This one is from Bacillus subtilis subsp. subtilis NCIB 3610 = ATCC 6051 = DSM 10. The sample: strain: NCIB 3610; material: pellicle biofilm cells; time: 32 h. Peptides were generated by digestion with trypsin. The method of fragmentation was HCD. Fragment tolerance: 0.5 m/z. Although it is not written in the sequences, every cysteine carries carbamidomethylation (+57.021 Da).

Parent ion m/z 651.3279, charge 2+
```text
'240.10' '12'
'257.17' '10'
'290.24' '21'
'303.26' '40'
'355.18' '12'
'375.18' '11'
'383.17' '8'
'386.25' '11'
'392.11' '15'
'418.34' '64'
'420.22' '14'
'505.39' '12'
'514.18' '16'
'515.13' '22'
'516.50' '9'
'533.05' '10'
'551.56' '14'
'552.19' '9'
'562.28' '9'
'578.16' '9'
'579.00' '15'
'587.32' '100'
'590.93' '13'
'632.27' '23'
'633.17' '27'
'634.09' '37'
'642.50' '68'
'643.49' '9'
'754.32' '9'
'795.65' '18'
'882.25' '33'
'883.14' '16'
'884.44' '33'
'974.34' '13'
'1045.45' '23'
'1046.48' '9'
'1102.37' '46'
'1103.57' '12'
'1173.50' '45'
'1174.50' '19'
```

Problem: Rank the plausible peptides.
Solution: KAGYSYVDDRK
Confidence: almost certain
Also possible: nothing close

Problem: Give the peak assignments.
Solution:
  587.32 y10++
  642.50 precursor-H2O++
  418.34 y3
  1102.37 y9
  1173.50 y10
  303.26 y2
  884.44 b8
  882.25 y7
  632.27 y5
  1045.45 y8
  1174.50 y10 isotope
  883.14 y7 isotope
  392.11 a4
  420.22 b4
  240.10 b3-NH3
  257.17 b3
  533.05 y4
  1046.48 y8 isotope

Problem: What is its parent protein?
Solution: Alkaline phosphatase 3 (phoB, P19405), residues 210 to 220.

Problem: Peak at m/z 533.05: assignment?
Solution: m/z 533.05 is y4: the last 4 residues (DDRK), charge 1+.

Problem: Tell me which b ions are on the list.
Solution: b3, b4 and b8.